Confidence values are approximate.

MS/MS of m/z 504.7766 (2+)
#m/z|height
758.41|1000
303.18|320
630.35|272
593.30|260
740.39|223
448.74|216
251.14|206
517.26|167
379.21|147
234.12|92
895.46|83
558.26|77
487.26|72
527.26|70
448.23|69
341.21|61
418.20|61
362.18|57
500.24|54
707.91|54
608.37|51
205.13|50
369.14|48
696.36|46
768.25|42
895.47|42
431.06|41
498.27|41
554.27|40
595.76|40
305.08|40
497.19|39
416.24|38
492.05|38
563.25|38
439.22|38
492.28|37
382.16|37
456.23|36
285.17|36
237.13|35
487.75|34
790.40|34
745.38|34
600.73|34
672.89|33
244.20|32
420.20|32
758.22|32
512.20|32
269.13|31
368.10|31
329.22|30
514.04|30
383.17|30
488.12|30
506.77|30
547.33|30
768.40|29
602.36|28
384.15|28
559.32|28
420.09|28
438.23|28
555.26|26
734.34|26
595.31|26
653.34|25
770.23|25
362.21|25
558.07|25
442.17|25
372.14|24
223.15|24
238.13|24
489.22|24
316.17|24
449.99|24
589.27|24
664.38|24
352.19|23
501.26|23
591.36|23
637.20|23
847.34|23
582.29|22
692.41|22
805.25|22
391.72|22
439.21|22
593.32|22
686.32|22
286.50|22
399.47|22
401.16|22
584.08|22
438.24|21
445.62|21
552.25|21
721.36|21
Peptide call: LHQLVDQR (99%)
Modifications: none
Calculated mass: 1007.5512 Da
Matched intensity: 46%
Backbone bonds with an ion: 6 of 7
Observed mass: 1007.539 Da
Cleavage: one end was not made by the enzyme
Residues the ladder does not order: Q7-R8
Assignments: 223.15 -> a2, 238.13 -> b4-NH3++, 251.14 -> b2, 303.18 -> y2, 362.18 -> b3-NH3, 379.21 -> b3, 418.20 -> y3, 448.23 -> y7++, 492.28 -> b4, 500.24 -> y4-NH3, 517.26 -> y4, 591.36 -> b5, 630.35 -> y5, 740.39 -> y6-H2O, 758.41 -> y6, 895.47 -> y7

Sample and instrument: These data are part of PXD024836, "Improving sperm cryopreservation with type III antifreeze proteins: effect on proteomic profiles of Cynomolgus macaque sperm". Washed sperm were sonicated in lysis buffer, and protein was quantified by BCA and digested with trypsin. Peptides were separated on a 25 cm C18 column with a nanoElute UHPLC and analysed label-free on a timsTOF Pro in PASEF mode. For digestion, trypsin was used. Acquisition was done on timsTOF Pro.